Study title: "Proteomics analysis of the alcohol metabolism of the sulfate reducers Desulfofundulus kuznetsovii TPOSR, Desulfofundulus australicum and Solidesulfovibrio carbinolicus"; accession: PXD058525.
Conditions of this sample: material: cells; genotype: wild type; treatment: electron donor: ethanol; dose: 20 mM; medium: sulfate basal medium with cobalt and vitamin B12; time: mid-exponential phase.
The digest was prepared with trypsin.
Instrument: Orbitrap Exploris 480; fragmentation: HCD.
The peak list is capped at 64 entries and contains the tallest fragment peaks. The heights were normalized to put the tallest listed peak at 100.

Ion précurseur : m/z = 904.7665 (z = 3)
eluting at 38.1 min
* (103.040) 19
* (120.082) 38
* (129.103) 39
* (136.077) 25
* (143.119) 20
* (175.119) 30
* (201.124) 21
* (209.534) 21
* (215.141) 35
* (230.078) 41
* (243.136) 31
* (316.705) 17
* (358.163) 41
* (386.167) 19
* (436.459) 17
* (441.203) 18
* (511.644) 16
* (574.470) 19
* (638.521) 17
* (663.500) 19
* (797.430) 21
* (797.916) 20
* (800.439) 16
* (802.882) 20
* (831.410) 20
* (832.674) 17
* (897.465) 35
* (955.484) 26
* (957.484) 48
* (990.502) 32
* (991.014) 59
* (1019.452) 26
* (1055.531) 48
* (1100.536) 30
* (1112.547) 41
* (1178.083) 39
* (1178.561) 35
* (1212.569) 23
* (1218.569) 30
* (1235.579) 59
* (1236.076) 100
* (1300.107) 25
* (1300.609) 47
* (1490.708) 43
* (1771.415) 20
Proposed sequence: IEDMDEADSIFSQLMGEKVENRR, probable, 90%
Modified residues: none
Molecular formula: C112H182N32O42S2
Calculated mass: 2711.2531 Da
Error: +9.1 ppm
Share of listed intensity explained: 42%
Bond coverage: 8 of 22
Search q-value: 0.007
Observed mass: 2711.278 Da
Identified fragments:
m/z 120.082: immonium F
m/z 175.119: y1
m/z 215.141: a2
m/z 243.136: b2
m/z 358.163: b3
m/z 797.430: y13++
m/z 897.465: y15++
m/z 990.502: y17++
m/z 1112.547: y19++
m/z 1178.083: y20++
m/z 1235.579: y21++
m/z 1236.076: y21++ isotope
m/z 1300.107: y22++
m/z 1300.609: y22++ isotope